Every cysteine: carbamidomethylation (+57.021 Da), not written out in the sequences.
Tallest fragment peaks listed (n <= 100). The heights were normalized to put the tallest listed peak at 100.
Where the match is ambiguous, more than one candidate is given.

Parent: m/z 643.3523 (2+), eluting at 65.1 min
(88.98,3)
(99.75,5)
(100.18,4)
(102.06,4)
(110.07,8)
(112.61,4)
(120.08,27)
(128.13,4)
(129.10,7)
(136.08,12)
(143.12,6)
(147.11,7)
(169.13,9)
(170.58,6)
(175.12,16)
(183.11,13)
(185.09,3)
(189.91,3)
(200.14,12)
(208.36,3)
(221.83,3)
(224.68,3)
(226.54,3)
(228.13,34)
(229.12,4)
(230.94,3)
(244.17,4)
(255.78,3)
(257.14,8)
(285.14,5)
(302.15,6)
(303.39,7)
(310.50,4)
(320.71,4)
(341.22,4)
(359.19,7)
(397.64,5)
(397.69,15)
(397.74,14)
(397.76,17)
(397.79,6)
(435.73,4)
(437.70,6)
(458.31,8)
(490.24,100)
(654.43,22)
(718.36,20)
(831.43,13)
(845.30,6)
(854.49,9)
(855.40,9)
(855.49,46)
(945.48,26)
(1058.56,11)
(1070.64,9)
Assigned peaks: y1 +R at 175.12, y4 +PSM at 490.24, y6 +LD at 718.36, y7 +I at 831.43, y8 +N at 945.48, y9 +L at 1058.56, b2 +LN at 228.13, b3 +L at 341.22, a2 at 200.14
Peptide matches:
#1 LNLNILDPSMR: near certain
PTMs: none; Calculated monoisotopic mass: 1284.6860 Da; Mass error: +3.1 ppm; Explained intensity: 39%; Bonds covered: 6 of 10; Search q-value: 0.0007; Protein match: Laminin subunit alpha-1 (A0A5K4FDV5); Location: 2806-2816

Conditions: Organism(s): Schistosoma mansoni. The sample: material: esophageal fragment of adult worm; time: adult, 45 days after mouse infection. The digest was prepared with trypsin. These spectra were measured on Q Exactive HF.